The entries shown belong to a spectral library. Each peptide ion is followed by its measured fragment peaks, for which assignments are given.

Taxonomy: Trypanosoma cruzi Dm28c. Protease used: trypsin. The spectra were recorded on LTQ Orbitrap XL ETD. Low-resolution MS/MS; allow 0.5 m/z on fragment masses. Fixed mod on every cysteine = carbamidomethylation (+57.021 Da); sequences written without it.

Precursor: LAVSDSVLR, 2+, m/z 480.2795
157.05 14 a2 or y1-H2O
175.01 4 y1
185.04 34 b2
187.06 4
239.10 15
284.11 17 b3
288.24 9 y2
353.32 4
364.43 6
367.25 4
371.21 10 b4
373.48 6
379.33 9 y7-H2O^2+
387.22 10 y3
388.26 35 y7^2+
401.51 8
402.46 4
406.32 4
414.32 4
415.46 7
418.14 9
419.97 5
422.23 5
423.38 7
424.15 5
428.43 6
434.21 12
435.21 13
436.22 11
437.33 5
439.35 4
444.19 9
445.25 6
446.20 4
447.56 8
448.45 4
449.26 5
450.35 8
451.36 5
452.21 9
453.30 12
502.35 5
545.30 4
546.31 4
547.29 4
563.58 4
589.32 34 y5
590.39 12 y5 iso1
591.38 6
600.29 10
612.86 9
618.41 6
627.44 4
658.26 5 y6-H2O
672.28 5 b7
676.30 100 y6
677.32 28 y6 iso1
732.33 4
733.38 5
746.30 5
775.39 99 y7
776.41 34 y7 iso1
846.41 14 y8
847.58 4 y8 iso1
Probability correct: 99%

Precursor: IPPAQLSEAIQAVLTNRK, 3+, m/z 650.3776
211.13 2
226.05 1
502.32 2
503.36 2
512.79 31 y9-H2O^2+
518.35 2 y4
553.66 1
554.60 1
580.53 11 y16^3+
606.74 2
610.42 1
612.97 100 y17^3+
614.15 2
615.41 2
620.41 1
622.34 1
665.57 4 y12^2+
686.34 1
705.22 1
722.07 2 y13^2+
728.45 2
730.45 1
740.03 2
786.22 2
790.91 1
799.43 6
800.13 2
821.51 2 y15^2+
846.35 1
847.00 2
855.04 4
861.51 2
870.16 86 y16^2+
870.92 22
871.53 2
907.55 1
918.50 3 y17^2+
919.31 2
1024.59 4 y9-H2O
Probability correct: 99%